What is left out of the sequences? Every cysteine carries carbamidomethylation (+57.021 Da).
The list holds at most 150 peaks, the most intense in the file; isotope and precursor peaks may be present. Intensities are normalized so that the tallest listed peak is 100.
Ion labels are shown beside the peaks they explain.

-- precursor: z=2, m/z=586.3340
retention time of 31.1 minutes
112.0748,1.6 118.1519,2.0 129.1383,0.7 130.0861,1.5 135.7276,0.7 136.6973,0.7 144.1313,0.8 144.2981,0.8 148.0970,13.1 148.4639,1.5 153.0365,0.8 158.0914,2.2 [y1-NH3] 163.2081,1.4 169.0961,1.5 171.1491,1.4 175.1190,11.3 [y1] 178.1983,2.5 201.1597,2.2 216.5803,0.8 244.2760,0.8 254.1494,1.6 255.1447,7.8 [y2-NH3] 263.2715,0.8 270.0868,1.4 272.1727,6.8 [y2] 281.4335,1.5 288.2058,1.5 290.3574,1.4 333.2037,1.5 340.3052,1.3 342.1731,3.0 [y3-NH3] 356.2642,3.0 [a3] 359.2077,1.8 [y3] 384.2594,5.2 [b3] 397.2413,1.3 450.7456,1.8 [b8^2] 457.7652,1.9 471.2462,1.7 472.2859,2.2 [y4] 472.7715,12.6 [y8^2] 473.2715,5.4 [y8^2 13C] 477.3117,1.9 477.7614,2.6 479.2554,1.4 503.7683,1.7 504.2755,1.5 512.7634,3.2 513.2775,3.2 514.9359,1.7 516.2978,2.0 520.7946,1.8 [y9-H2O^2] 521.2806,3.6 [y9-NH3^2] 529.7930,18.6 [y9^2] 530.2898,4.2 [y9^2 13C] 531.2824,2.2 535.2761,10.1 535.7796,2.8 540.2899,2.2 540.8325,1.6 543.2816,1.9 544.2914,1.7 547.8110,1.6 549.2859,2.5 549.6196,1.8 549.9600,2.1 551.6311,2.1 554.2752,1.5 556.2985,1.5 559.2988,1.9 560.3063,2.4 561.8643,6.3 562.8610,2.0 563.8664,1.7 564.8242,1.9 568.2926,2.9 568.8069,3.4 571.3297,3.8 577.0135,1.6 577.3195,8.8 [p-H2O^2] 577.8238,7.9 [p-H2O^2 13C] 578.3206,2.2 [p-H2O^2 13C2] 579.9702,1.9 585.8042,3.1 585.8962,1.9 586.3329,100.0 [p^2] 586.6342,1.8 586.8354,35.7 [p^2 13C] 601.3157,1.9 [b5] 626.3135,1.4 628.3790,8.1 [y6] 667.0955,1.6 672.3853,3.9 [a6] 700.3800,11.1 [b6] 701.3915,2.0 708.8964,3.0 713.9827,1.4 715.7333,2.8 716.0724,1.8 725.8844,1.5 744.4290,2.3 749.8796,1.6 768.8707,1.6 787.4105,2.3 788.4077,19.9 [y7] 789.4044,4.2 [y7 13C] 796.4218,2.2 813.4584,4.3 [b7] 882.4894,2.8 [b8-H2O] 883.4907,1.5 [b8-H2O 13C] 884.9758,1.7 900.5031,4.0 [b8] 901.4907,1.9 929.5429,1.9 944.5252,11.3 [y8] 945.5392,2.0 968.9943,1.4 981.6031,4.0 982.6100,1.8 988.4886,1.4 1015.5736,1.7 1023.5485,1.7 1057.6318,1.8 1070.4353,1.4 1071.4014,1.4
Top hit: LNK[Dimethyl]CGVISPR
Certainty: 0.90
PTMs: dimethylation on K3; Formula: C50H90N16O14S; Calculated mass: 1170.6543 Da; Precursor error: -0.7 ppm; Matched intensity: 62%; Bonds covered: 9 of 9; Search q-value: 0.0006; Protein: Small ribosomal subunit protein uS8 (Rps15a, P62245); Species: Mus musculus; Observed mass: 1170.653 Da; Residues whose order the peaks leave open: none

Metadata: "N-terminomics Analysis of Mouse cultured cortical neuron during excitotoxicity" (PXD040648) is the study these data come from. This sample is of Mus musculus origin. Sample details: strain: C57BL/6; material: primary cortical neurons (embryonic, 7 days in vitro); medium: neurobasal medium with B27; extract: N-terminal peptide enrichment (TAILS); fraction: fraction 1. Digestion protease: trypsin. Peptides were fragmented with HCD and the spectra were recorded on LTQ Orbitrap.